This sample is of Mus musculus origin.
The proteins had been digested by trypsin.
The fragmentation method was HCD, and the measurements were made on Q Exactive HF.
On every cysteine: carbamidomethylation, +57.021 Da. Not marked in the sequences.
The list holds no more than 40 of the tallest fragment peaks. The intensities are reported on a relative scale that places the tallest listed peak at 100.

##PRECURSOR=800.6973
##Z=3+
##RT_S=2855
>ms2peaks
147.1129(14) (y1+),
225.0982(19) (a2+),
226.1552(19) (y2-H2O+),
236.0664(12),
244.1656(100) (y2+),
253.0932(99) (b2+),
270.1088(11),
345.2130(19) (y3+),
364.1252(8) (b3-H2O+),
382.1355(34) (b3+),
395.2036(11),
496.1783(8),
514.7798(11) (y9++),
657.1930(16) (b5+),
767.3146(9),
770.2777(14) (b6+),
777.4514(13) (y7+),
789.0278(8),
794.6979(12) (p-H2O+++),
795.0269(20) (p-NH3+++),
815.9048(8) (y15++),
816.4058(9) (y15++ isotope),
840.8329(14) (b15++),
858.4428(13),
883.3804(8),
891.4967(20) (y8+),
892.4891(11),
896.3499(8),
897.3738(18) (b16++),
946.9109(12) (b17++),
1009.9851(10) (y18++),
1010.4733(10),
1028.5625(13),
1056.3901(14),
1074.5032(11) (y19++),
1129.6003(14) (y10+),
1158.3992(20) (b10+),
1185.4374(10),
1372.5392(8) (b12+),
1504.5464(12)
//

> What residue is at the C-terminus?
Residue: lysine (K).

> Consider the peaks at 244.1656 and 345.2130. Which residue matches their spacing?
The gap amounts to 101.0474; the matching residue is threonine (T) at residue mass 101.0477.

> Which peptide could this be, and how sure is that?
DHEN[+0.9840]CISGEDITHNGIVYTPK, 0.95

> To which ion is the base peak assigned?
Ion: y2+. m/z: 244.1656. Corresponds to the last 2 residues (PK), charge 1+.